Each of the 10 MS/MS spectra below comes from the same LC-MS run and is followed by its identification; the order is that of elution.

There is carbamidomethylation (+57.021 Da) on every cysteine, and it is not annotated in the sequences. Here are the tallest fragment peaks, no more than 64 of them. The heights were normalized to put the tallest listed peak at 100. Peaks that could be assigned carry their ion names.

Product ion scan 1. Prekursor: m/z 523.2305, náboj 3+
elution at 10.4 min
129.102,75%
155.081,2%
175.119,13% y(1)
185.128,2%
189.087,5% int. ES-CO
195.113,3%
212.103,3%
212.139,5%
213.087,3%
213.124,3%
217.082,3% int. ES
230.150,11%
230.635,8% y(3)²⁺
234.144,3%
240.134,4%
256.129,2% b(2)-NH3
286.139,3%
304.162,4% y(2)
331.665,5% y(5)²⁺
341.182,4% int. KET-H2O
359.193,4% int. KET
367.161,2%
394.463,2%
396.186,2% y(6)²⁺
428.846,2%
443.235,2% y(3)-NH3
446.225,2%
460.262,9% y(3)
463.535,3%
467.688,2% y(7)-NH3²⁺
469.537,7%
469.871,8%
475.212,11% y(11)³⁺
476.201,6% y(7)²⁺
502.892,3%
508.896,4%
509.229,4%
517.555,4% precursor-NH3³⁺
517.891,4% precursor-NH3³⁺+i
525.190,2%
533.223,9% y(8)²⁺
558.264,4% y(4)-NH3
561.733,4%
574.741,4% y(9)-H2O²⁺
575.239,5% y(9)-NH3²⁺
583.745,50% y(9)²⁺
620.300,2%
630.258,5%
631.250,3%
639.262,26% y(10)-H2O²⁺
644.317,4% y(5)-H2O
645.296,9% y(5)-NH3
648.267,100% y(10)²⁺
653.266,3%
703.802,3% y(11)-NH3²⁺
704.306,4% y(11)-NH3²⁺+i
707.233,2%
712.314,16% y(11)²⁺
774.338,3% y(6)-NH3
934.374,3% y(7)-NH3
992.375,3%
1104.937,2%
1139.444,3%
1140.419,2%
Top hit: [+43.0058]-TKETNCESDRER
Match confidence: 99%
Chemical formula: C58H98N22O27S; Precursor neutral mass: 1566.670 Da; Order not fixed by the main ion series: S8-D9

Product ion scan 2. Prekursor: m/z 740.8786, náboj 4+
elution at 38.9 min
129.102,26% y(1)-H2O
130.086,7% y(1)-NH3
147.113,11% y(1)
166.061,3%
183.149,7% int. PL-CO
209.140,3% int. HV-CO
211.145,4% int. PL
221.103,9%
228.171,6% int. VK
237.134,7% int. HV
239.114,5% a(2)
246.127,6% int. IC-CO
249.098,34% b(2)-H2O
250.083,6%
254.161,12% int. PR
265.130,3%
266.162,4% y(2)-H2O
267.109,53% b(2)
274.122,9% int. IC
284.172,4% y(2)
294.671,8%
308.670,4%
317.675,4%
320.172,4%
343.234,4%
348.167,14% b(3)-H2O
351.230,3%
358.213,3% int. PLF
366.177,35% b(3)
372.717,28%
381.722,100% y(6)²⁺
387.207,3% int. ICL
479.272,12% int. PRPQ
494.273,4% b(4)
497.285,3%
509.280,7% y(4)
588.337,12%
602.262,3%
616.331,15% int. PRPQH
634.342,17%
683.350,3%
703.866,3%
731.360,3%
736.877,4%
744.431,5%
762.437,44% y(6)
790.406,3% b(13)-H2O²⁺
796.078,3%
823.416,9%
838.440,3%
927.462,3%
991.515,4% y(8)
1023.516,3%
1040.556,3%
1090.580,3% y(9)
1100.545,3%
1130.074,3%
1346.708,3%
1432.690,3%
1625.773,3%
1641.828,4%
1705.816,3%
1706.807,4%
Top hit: EHVKPLFNM[+15.9949]EDKICLVNDPRPQHK
Match confidence: 90%
Chemical formula: C129H206N38O38S2; Precursor neutral mass: 2959.485 Da; Order not fixed by the main ion series: E1-H2, P5-L15, N17-D18, P19-R20, P21-Q22

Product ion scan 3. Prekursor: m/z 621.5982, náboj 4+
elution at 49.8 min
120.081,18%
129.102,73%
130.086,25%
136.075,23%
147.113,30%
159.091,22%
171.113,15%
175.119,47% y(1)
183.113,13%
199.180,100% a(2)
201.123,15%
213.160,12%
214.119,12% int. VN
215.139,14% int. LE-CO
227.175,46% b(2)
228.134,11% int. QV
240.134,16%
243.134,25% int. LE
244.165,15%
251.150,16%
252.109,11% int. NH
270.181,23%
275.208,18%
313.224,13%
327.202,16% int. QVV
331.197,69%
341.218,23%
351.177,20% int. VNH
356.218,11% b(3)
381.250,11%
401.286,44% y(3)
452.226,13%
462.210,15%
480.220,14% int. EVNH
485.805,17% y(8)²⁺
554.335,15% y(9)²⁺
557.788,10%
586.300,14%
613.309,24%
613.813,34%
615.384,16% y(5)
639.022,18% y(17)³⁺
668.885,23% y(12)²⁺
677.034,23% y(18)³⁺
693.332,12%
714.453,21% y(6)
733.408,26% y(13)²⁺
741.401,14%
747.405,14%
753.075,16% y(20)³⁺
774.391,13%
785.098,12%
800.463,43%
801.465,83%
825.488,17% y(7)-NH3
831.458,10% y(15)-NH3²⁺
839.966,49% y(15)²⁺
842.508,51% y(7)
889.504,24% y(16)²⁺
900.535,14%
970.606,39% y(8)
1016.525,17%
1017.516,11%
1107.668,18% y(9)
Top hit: ILEVNHVNVEGATHKQVVDLIR
Match confidence: 99%
Chemical formula: C109H183N33O33; Precursor neutral mass: 2482.364 Da; Order not fixed by the main ion series: N8-V9, G11-T13, V18-D19

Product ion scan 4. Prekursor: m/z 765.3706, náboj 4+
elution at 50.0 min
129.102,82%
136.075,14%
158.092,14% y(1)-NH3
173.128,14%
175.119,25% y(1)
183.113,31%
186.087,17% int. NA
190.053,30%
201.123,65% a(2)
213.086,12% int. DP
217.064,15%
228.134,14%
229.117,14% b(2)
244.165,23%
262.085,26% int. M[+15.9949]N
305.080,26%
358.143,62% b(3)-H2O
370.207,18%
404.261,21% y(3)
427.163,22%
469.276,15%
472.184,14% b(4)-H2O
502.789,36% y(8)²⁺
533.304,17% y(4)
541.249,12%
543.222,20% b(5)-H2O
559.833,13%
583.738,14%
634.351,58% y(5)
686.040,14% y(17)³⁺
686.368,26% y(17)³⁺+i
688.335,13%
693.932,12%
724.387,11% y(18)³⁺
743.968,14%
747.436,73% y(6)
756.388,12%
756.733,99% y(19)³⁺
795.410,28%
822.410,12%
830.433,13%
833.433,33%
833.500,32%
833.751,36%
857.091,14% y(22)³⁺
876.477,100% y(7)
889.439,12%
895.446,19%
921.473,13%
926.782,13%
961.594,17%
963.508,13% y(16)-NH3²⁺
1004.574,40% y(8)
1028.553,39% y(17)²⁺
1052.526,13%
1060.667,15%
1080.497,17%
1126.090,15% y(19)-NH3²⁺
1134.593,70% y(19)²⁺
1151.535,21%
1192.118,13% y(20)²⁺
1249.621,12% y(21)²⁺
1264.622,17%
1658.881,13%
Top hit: EVM[+15.9949]NADDPDLQRPDEEAIKEITEKTR
Match confidence: 99%
Chemical formula: C126H208N36O50S; Precursor neutral mass: 3057.453 Da; Order not fixed by the main ion series: E1-V2, M3-N4, L10-I18, K24-T25

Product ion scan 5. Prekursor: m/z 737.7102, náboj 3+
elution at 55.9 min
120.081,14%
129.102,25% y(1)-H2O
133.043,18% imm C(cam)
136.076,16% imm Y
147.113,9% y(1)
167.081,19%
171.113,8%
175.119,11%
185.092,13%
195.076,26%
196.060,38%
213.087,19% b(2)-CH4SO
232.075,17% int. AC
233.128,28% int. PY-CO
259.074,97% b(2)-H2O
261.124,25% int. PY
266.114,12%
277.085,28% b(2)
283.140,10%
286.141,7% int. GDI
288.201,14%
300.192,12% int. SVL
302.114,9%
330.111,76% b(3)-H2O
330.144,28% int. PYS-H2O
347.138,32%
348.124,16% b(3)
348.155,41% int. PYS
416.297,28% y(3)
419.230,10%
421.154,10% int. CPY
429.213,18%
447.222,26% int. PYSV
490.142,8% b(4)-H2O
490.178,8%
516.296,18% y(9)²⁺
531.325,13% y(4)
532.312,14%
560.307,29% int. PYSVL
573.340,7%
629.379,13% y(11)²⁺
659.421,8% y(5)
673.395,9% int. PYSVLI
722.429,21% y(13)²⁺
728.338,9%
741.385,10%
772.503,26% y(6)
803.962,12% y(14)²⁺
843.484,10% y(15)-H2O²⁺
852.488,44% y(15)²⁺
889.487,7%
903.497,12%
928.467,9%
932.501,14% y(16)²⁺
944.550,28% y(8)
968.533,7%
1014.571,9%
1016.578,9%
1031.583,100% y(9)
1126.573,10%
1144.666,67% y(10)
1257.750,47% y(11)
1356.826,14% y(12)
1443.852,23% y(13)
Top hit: EM[+15.9949]ACPYSVLISGDIKDRLK
Match confidence: 99%
Chemical formula: C95H159N25O31S2; Precursor neutral mass: 2210.109 Da; Order not fixed by the main ion series: E1-M2, G12-D13, R17-L18

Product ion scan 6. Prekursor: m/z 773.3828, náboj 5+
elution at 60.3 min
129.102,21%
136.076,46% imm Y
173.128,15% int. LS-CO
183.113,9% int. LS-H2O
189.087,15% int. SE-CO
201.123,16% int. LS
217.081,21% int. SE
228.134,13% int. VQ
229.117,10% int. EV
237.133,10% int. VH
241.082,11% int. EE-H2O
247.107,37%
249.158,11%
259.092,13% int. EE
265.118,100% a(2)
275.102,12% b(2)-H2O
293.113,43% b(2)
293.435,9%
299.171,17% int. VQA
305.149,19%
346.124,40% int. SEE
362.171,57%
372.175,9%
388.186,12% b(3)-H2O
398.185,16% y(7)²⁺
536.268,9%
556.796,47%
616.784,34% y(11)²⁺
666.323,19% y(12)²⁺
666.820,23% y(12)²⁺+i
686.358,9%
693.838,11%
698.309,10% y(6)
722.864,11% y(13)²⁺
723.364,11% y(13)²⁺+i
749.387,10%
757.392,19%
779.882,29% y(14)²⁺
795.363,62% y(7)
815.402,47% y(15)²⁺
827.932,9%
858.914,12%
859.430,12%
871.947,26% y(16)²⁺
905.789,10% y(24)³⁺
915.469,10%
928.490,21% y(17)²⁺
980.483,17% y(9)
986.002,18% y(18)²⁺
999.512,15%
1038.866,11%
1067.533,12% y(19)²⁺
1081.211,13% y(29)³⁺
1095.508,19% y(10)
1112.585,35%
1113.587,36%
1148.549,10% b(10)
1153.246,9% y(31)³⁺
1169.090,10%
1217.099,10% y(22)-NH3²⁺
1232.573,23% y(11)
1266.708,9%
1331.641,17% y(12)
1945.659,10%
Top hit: EYLSEEVQAVHKNTTYDLIANIVHDGKPSEGSYR
Match confidence: 99%
Chemical formula: C169H260N46O58; Precursor neutral mass: 3861.878 Da; Order not fixed by the main ion series: E1-Y2, S4-E5, E6-V10, H11-T15, G26-K27, S29-R34

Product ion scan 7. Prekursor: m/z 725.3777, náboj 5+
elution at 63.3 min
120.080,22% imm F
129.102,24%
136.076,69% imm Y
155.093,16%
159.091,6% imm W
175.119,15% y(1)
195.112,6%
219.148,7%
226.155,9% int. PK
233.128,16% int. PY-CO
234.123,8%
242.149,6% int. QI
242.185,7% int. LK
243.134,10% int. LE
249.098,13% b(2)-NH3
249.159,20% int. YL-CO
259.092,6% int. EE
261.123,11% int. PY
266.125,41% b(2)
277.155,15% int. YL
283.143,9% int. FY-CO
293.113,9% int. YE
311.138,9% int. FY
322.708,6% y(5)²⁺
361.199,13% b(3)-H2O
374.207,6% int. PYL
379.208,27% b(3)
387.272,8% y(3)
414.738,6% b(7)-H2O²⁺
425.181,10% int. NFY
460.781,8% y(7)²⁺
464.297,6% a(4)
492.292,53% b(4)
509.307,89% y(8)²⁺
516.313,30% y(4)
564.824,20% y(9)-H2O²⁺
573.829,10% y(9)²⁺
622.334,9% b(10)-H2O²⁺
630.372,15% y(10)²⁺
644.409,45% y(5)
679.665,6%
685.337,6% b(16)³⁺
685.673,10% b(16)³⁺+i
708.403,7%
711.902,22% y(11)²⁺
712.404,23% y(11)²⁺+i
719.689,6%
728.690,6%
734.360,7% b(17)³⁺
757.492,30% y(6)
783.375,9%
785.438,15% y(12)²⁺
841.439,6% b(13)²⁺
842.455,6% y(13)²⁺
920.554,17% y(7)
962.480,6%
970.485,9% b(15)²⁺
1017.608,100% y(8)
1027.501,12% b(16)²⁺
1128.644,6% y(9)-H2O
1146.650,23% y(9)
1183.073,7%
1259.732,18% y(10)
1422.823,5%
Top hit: HQILPKEQWTKYEEENFYLEPYLKEVIR
Match confidence: 99%
Chemical formula: C170H252N40O48; Precursor neutral mass: 3621.852 Da; Order not fixed by the main ion series: H1-Q2, P5-E13, V26-I27

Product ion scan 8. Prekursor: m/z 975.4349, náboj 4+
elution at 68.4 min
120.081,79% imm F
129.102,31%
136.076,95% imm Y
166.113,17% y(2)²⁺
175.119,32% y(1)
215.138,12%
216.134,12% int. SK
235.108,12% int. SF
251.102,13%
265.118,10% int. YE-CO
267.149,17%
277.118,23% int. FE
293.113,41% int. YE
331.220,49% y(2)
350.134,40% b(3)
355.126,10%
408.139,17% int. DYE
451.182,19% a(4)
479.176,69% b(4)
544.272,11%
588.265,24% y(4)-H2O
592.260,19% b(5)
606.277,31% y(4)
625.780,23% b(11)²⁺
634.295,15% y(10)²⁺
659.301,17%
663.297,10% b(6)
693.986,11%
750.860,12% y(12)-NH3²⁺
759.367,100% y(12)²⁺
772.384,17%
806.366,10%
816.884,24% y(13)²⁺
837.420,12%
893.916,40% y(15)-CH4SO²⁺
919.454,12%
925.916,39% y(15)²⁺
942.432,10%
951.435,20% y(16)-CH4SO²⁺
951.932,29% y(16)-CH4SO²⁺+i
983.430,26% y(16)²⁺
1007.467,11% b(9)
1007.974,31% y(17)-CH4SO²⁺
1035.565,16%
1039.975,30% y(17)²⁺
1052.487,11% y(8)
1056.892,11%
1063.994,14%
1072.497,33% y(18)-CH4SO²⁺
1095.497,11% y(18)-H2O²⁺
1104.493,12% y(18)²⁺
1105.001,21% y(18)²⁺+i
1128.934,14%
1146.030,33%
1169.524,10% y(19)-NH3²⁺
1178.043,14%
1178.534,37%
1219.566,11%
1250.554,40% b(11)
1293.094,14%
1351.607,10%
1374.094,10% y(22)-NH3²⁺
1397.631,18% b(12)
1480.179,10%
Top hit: ADYEIASKEQDFFFELDAM[+15.9949]DHLQSFIADCDRR
Match confidence: 98%
Chemical formula: C170H248N44O58S2; Precursor neutral mass: 3897.710 Da; Order not fixed by the main ion series: A1-Y3, S7-E9, Q10-D11, A18-M19, H21-L22, Q23-S24, F25-D28, C29-D30

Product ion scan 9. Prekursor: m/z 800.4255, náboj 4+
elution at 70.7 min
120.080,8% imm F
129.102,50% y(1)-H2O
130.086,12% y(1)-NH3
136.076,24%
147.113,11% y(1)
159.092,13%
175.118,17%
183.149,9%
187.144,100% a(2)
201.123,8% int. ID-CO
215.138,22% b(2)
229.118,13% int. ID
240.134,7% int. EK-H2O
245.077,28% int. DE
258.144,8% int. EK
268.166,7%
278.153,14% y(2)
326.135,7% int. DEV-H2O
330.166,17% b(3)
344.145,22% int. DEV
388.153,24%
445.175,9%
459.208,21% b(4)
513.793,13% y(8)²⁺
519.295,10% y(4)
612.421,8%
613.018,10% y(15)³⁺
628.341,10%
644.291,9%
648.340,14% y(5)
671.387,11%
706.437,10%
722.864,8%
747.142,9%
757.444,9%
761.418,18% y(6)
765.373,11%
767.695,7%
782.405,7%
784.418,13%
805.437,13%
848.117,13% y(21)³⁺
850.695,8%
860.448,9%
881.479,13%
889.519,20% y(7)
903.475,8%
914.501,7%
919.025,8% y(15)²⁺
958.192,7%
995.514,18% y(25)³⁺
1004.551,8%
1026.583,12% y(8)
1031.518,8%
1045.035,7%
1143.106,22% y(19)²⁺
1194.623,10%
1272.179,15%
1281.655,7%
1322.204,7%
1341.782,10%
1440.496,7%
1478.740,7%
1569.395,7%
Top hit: TIDEVVEKGFEDDRIEALLHKIEIQMK
Match confidence: 99%
Chemical formula: C141H232N36O46S; Precursor neutral mass: 3197.673 Da; Order not fixed by the main ion series: T1-I2, E7-K8, G9-D12, D13-L19, I24-Q25

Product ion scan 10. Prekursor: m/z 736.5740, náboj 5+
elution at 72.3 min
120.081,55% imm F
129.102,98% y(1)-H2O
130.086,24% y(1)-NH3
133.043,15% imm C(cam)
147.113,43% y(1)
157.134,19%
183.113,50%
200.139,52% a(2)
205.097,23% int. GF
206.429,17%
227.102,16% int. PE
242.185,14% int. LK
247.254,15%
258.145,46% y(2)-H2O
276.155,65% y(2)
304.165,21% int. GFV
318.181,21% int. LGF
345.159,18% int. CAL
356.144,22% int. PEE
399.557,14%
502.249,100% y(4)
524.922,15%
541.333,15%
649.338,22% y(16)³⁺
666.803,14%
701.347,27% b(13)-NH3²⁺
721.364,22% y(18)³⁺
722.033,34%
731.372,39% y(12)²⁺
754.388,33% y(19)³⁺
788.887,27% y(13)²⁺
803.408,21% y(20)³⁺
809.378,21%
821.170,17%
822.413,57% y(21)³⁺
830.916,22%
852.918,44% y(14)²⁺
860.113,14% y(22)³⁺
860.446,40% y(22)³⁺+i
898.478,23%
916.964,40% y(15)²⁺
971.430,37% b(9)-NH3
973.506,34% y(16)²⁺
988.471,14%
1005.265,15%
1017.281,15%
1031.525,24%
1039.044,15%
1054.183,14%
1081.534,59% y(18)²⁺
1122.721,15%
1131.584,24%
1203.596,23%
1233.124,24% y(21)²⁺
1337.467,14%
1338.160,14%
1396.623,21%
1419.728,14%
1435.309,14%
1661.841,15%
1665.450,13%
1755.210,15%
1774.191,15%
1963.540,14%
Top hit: QVGNKTECALLGFVTDLKQDYQAVRNEVPEEK
Match confidence: 90%
Chemical formula: C159H256N44O54S; Precursor neutral mass: 3677.834 Da; Order not fixed by the main ion series: Q1-L10, T15-D16, Y21-V28, P29-E30

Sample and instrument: The biological material was derived from Homo sapiens. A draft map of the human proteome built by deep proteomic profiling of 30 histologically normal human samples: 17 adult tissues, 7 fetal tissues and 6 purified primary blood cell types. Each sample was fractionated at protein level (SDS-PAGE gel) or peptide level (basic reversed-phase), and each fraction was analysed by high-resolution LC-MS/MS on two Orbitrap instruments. Sample details: clinical group: histologically normal; time: fetal; material: ovary; extract: basic reversed-phase peptide fractionation; method: basic reversed-phase fractionation, LTQ Orbitrap Elite; fraction: 16. Proteins were cut into peptides with trypsin. Fragmentation method: HCD.